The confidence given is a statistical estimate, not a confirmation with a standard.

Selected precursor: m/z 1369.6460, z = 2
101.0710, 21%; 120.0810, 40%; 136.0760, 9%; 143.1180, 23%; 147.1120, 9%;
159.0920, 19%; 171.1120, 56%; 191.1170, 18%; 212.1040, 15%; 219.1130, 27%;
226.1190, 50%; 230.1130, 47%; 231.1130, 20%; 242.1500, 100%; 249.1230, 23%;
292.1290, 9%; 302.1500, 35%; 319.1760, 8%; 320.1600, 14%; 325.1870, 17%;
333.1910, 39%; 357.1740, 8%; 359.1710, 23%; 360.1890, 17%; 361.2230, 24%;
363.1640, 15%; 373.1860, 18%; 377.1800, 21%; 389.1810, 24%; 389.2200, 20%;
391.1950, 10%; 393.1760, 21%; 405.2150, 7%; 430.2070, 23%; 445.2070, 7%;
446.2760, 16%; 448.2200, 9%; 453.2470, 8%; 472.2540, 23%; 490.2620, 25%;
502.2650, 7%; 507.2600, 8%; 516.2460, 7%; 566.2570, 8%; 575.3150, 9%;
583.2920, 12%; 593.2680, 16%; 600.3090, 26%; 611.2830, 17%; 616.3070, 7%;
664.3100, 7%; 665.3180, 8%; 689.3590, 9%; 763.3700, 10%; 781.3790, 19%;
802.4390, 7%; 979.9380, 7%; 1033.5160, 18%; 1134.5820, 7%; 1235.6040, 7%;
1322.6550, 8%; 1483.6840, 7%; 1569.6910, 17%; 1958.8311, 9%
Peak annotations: y_1 +K 147.1120, y_2 +W 333.1910, y_3 +L 446.2760, y_4 +E 575.3150, y_5 +N 689.3590, y_6 +L 802.4390, y_9 +GSS 1033.5160, y_10 +T 1134.5820, y_11 +T 1235.6040, y_12 +S 1322.6550, y_14 +SC[Carbamidomethyl] 1569.6910, b_2 +AV 171.1120, b_3 +A 242.1500, b_4 +F 389.2200, b_5 +T 490.2620, b_7 +QY 781.3790, b_5-H2O 472.2540, b_6-H2O 600.3090, b_7-H2O 763.3700, a_2 143.1180, a_4 361.2230, internal AF-CO 191.1170, internal TQ-H2O 212.1040, internal AF 219.1130, internal PQ 226.1190, internal TQ 230.1130, internal FT-H2O 231.1130, internal FT 249.1230, internal QY 292.1290, internal AFT-H2O 302.1500, internal AFT 320.1600, internal LNE 357.1740, internal FTQ-H2O 359.1710, internal FTQ 377.1800, internal QYP 389.1810, internal TQY 393.1760, internal AFTQ 448.2200, immonium Q 101.0710, immonium F 120.0810, immonium Y 136.0760, immonium W 159.0920
Candidate peptides: {"AVAFTQYPQYSC[Carbamidomethyl]STTGSSLNELWK": "confident"}
Mods: carbamidomethylation on C12
Molecular formula: C122H180N30O40S
Explained intensity: 79%
From protein: Ferrochelatase (NCU08291, Q7SA94)
Residues: 173-196
Organism: Neurospora crassa
Observed mass: 2737.277 Da
Residues whose order the peaks leave open: A1-V2, Q6-Y7, P8-Y10, S11-C12, G16-S18

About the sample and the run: Source organism: Neurospora crassa. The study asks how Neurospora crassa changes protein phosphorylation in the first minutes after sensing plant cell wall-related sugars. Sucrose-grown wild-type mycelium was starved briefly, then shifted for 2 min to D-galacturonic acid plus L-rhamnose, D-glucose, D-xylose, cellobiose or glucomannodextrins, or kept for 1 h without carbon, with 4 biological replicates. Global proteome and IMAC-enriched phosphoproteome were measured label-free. Conditions of this sample: strain: FGSC 2489; genotype: wild type; medium: Vogel's salts, pre-grown on 2% sucrose; treatment: glucomannodextrins; dose: 2 mM; time: 2 minute. The protease here was trypsin. Instrument of acquisition: Q Exactive.